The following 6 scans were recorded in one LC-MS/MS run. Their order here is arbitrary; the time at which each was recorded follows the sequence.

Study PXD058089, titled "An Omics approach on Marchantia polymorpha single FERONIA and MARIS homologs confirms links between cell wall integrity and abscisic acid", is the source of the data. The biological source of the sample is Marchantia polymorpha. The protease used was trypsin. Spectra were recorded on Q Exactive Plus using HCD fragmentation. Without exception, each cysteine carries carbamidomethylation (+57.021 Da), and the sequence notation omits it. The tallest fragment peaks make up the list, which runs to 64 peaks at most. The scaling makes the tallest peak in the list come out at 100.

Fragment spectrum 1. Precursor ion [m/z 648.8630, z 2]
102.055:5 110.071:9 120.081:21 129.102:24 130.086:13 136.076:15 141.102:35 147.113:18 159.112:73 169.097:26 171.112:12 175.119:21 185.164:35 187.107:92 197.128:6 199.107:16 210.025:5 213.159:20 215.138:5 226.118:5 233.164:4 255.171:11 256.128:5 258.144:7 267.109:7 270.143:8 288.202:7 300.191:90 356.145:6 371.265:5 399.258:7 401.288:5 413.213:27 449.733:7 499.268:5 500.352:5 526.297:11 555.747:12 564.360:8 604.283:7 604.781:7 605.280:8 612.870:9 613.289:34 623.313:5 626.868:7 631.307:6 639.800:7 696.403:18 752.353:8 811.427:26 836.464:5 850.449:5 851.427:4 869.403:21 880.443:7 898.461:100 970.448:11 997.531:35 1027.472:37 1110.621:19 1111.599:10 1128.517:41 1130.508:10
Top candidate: SVLVSN(deam)GILHEK
Probability correct: 99%
Peak identities: 147.113 is y1, 413.213 is y3, 526.297 is y4, 696.403 is y6, 811.427 is y7, 898.461 is y8, 449.733 is y8^2, 997.531 is y9, 499.268 is y9^2, 1110.621 is y10, 187.107 is b2, 300.191 is b3, 399.258 is b4, 129.102 is y1-H2O, 130.086 is y1-NH3, 258.144 is y2-H2O, 880.443 is y8-H2O, 169.097 is b2-H2O, 159.112 is a2, 371.265 is a4, 171.112 is internal GI, 185.164 is internal VL-CO, 213.159 is internal VL, 267.109 is internal HE, 102.055 is imm(E), 110.071 is imm(H)
Elution time: 59.4 minutes

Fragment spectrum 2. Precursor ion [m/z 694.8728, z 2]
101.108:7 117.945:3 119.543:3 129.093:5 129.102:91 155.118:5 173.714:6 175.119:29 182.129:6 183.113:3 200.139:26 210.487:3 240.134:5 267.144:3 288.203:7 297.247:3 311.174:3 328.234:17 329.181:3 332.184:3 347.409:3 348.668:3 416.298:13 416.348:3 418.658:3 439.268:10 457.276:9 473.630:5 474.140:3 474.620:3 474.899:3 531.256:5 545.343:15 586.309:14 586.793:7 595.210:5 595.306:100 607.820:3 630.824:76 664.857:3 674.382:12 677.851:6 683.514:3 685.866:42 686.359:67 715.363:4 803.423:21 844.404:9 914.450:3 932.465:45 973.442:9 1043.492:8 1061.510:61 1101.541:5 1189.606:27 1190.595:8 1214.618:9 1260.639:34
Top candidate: KASGLESDIAELR
Probability correct: 99%
Peak identities: 175.119 is y1, 288.203 is y2, 803.423 is y7, 932.465 is y8, 1189.606 is y11, 595.306 is y11^2, 1260.639 is y12, 630.824 is y12^2, 200.139 is b2, 457.276 is b5, 1101.541 is b11, 1214.618 is b12, 607.820 is b12^2, 914.450 is y8-H2O, 586.793 is y11-NH3^2, 182.129 is b2-H2O, 183.113 is b2-NH3, 439.268 is b5-H2O, 101.108 is a1, 685.866 is precursor-H2O^2, 686.359 is precursor-NH3^2, 329.181 is internal ASGL
Elution time: 6.0 minutes

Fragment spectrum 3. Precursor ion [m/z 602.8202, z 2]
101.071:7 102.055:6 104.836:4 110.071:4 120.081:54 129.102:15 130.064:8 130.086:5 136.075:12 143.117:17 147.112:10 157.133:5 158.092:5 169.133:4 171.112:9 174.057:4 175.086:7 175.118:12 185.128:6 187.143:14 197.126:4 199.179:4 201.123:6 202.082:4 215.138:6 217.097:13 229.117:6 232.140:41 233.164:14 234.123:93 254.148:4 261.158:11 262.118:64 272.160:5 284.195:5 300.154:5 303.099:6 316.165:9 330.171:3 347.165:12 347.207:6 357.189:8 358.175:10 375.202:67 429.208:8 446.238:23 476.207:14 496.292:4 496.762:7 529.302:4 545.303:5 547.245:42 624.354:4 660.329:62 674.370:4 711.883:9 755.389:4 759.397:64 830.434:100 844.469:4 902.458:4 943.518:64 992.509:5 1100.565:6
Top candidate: NFLAVLAEN(deam)GR
Probability correct: 99%
Peak identities: 175.118 is y1, 232.140 is y2, 347.165 is y3, 476.207 is y4, 547.245 is y5, 660.329 is y6, 759.397 is y7, 830.434 is y8, 943.518 is y9, 262.118 is b2, 375.202 is b3, 446.238 is b4, 545.303 is b5, 158.092 is y1-NH3, 357.189 is b3-H2O, 358.175 is b3-NH3, 429.208 is b4-NH3, 234.123 is a2, 347.207 is a3, 143.117 is internal AV-CO, 157.133 is internal LA-CO, 171.112 is internal AV, 185.128 is internal LA, 233.164 is internal FL-CO, 261.158 is internal FL, 284.195 is internal LAV, 102.055 is imm(E), 120.081 is imm(F)
Elution time: 83.8 minutes

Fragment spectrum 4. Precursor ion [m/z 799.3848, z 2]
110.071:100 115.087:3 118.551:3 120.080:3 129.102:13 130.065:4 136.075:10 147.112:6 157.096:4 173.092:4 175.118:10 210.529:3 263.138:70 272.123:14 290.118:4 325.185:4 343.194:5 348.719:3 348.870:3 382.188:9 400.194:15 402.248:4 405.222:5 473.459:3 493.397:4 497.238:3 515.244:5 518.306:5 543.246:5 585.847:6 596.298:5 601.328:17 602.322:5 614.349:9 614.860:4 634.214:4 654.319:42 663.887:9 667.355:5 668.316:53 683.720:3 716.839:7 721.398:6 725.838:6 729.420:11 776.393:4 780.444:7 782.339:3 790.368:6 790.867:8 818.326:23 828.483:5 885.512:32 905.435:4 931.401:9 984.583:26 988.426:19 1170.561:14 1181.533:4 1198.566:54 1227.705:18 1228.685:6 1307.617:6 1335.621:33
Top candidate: STRDENDLGPLHPF
Probability correct: 99%
Peak identities: 263.138 is y2, 400.194 is y3, 667.355 is y6, 780.444 is y7, 818.326 is b7, 931.401 is b8, 988.426 is b9, 543.246 is b10^2, 1198.566 is b11, 1335.621 is b12, 668.316 is b12^2, 716.839 is b13^2, 382.188 is y3-H2O, 1181.533 is b11-NH3, 790.368 is precursor-H2O^2, 790.867 is precursor-NH3^2, 405.222 is internal GPLH, 110.071 is imm(H), 120.080 is imm(F)
Elution time: 70.5 minutes

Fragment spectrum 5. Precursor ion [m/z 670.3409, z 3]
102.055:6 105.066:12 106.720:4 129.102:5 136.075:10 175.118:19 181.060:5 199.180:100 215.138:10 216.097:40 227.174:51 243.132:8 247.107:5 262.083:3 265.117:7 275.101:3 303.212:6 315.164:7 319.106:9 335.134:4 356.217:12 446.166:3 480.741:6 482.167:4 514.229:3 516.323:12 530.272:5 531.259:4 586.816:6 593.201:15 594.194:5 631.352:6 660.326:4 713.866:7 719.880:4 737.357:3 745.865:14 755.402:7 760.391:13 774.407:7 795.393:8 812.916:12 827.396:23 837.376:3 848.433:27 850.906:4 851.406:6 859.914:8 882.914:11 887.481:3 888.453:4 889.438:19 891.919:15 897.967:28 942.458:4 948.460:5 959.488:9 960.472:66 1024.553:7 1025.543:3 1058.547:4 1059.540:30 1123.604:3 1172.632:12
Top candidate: LLEYGNM(ox)LVAEQ(deam)DNVKR
Probability correct: 99%
Peak identities: 175.118 is y1, 303.212 is y2, 516.323 is y4, 631.352 is y5, 760.391 is y6, 889.438 is y7, 960.472 is y8, 480.741 is y8^2, 1059.540 is y9, 530.272 is y9^2, 1172.632 is y10, 586.816 is y10^2, 660.326 is y11^2, 745.865 is y13^2, 827.396 is y14^2, 891.919 is y15^2, 948.460 is y16^2, 227.174 is b2, 356.217 is b3, 837.376 is b7, 942.458 is y8-H2O, 713.866 is y13-CH4SO^2, 737.357 is y13-NH3^2, 795.393 is y14-CH4SO^2, 859.914 is y15-CH4SO^2, 882.914 is y15-H2O^2, 199.180 is a2, 215.138 is internal LE-CO, 243.132 is internal LE, 262.083 is internal NM(ox), 319.106 is internal GNM(ox), 335.134 is internal YGN, 482.167 is internal YGNM(ox), 102.055 is imm(E), 136.075 is imm(Y)
Elution time: 71.5 minutes

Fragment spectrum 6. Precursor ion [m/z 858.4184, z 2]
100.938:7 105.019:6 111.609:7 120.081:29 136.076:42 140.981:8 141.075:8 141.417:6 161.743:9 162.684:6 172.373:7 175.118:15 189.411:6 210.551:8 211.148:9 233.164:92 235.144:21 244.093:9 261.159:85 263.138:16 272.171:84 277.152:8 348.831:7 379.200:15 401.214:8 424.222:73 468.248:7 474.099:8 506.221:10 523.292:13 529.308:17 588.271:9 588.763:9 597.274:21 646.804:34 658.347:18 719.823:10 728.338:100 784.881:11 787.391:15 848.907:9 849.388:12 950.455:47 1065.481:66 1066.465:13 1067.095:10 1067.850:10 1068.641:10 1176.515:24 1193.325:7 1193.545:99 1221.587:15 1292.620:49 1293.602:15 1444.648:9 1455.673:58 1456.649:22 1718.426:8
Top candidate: FIYVQDYEEKEPR
Probability correct: 99%
Peak identities: 175.118 is y1, 272.171 is y2, 401.214 is y3, 529.308 is y4, 658.347 is y5, 787.391 is y6, 950.455 is y7, 1065.481 is y8, 1193.545 is y9, 597.274 is y9^2, 1292.620 is y10, 646.804 is y10^2, 1455.673 is y11, 728.338 is y11^2, 784.881 is y12^2, 261.159 is b2, 424.222 is b3, 523.292 is b4, 1444.648 is b11, 1176.515 is y9-NH3, 588.271 is y9-H2O^2, 588.763 is y9-NH3^2, 719.823 is y11-NH3^2, 233.164 is a2, 235.144 is internal YV-CO, 244.093 is internal QD, 263.138 is internal YV, 277.152 is internal IY, 506.221 is internal YVQD, 120.081 is imm(F), 136.076 is imm(Y)
Elution time: 61.6 minutes